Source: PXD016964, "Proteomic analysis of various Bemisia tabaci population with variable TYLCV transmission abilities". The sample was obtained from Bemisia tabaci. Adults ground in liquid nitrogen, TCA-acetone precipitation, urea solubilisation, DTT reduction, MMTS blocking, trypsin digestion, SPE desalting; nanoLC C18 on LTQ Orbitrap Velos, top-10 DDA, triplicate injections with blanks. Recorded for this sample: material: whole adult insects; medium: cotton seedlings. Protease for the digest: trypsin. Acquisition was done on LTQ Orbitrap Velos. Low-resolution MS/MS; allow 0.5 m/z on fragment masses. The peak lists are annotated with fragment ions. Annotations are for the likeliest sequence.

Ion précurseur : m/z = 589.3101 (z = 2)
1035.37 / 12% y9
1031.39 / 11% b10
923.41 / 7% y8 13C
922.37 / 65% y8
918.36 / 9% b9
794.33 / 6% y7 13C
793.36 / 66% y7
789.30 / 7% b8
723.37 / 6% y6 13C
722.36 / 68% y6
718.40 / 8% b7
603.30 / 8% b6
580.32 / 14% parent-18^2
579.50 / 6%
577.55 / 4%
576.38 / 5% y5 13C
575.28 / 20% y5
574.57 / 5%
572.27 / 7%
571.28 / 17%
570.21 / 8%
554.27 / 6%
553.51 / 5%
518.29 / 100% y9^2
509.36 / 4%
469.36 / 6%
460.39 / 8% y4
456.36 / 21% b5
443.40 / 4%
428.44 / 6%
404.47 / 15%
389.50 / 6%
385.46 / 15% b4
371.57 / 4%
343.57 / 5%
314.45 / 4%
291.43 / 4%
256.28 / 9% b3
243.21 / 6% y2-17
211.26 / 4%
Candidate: AAIEAFDAELK (prob. 99%)
PTMs: none; Monoisotopic mass: 1176.6027 Da; Cleavages seen: 9 of 10; Neutral mass: 1176.606 Da